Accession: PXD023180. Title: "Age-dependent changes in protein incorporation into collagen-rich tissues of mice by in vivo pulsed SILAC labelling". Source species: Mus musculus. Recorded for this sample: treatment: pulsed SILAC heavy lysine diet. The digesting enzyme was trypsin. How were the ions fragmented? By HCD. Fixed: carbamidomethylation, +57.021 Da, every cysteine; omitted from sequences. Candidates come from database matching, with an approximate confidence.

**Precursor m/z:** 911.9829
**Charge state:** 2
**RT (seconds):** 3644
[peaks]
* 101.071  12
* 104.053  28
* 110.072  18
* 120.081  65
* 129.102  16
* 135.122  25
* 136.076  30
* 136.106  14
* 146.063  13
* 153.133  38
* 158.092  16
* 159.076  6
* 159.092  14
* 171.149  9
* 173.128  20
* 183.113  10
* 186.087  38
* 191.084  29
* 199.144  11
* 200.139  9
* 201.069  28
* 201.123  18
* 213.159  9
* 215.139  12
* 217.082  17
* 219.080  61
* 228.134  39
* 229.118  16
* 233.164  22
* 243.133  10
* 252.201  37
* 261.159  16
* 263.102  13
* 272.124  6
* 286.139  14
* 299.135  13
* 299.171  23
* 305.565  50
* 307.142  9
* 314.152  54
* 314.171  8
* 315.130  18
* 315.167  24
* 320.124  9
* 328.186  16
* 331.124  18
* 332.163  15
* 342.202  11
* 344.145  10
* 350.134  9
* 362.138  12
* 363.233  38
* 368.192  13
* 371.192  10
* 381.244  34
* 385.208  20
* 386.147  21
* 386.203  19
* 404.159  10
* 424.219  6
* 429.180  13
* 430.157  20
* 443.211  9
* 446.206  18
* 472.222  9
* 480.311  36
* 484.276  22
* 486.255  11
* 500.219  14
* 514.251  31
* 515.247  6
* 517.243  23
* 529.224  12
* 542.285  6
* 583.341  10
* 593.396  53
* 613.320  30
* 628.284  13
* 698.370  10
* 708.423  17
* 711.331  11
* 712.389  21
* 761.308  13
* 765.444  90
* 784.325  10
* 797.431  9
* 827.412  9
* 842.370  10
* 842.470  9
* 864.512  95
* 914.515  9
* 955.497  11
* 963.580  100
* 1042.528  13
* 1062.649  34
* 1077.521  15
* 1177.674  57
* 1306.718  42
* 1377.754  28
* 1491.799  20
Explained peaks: 153.133 y1 +K[Label:13C(6)] | 252.201 y2 +V | 381.244 y3 +E | 480.311 y4 +V | 593.396 y5 +L | 708.423 y6 +D | 765.444 y7 +G | 864.512 y8 +V | 963.580 y9 +V | 1062.649 y10 +V | 1177.674 y11 +D | 1306.718 y12 +E | 1377.754 y13 +A | 1491.799 y14 +N | 219.080 b2 +MS | 332.163 b3 +I | 446.206 b4 +N | 517.243 b5 +A | 761.308 b7 +ED | 135.122 y1-H2O | 136.106 y1-NH3 | 363.233 y3-H2O | 201.069 b2-H2O | 314.152 b3-H2O | 429.180 b4-NH3 | 500.219 b5-NH3 | 842.370 b8-H2O | 191.084 a2 | 158.092 int(NA-CO) | 171.149 int(VV-CO) | 173.128 int(SI-CO) | 183.113 int(SI-H2O) | 186.087 int(NA) | 199.144 int(VV) | 200.139 int(IN-CO) | 201.123 int(SI) | 213.159 int(LV) | 228.134 int(IN) | 229.118 int(DL) | 272.124 int(VGD) | 286.139 int(GDL) | 299.171 int(INA) | 314.171 int(DVV) | 315.130 int(NAE) | 315.167 int(SIN) | 328.186 int(DLV) | 342.202 int(LVE) | 344.145 int(EDV) | 371.192 int(VVGD) | 385.208 int(VGDL) | 386.203 int(SINA) | 430.157 int(NAED) | 443.211 int(EDVV) | 104.053 imm M
ID: MSINAEDVVVGDLVEVK[Label:13C(6)]
Confidence: very strong, 99%
Calculated monoisotopic mass: 1821.9489 Da; Backbone bonds with an ion: 15 of 16; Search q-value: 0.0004; Source protein: Sodium/potassium-transporting ATPase subunit alpha-1 (Atp1a1, Q8VDN2); Residues: 178-194; Measured neutral mass: 1821.951 Da; Order taken from the database: M1-S2